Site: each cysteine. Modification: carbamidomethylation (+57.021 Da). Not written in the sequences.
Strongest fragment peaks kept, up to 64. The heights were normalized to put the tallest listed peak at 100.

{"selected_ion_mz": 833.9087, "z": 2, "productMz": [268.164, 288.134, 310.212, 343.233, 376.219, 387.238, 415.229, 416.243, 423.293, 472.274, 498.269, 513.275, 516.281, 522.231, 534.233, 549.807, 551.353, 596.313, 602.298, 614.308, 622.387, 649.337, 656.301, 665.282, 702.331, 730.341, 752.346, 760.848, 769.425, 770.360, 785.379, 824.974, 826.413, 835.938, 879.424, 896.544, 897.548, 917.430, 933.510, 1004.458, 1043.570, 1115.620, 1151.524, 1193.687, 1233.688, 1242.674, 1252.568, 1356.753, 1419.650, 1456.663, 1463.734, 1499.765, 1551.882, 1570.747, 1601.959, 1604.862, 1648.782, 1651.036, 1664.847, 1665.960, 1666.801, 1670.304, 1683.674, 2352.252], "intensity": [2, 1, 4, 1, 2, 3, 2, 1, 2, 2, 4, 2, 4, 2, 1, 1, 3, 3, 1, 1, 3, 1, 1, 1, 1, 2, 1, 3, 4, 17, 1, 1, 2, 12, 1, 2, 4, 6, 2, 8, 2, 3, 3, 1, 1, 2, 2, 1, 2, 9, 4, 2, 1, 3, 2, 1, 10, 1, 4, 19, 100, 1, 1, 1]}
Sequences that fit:
#1 PLGFTFSFPCHQTK, 0.99
Modified residues: only the fixed ones; Elemental formula: C78H111N19O20S; Error: +3.3 ppm; Matched intensity: 58%; Bond coverage: 12 of 13; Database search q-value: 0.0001; Source protein: Hexokinase-2 (Hk2, O08528); Organism: Mus musculus; Precursor neutral mass: 1665.803 Da; Residues whose order the peaks leave open: P9-C10
Matched peaks: b3 268.16, y3 376.22, a4 387.24, b4 415.23, b5-H2O 498.27, y4 513.28, b5 516.28, y6-H2O 752.35, b13²⁺ 760.85, y6 770.36, y13²⁺ 785.38, b8-H2O 879.42, y7 917.43, y8 1004.46, y9 1151.52, y10 1252.57, b12 1419.65, y12 1456.66, precursor 1666.80

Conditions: This one is from Mus musculus. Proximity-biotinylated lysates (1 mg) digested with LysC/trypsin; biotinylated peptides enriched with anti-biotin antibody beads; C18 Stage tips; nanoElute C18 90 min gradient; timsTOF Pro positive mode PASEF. Proteolytic enzyme: trypsin. What were the spectra measured on? timsTOF Pro. Where isotope peaks gave a fragment's charge, it was converted to its singly charged m/z.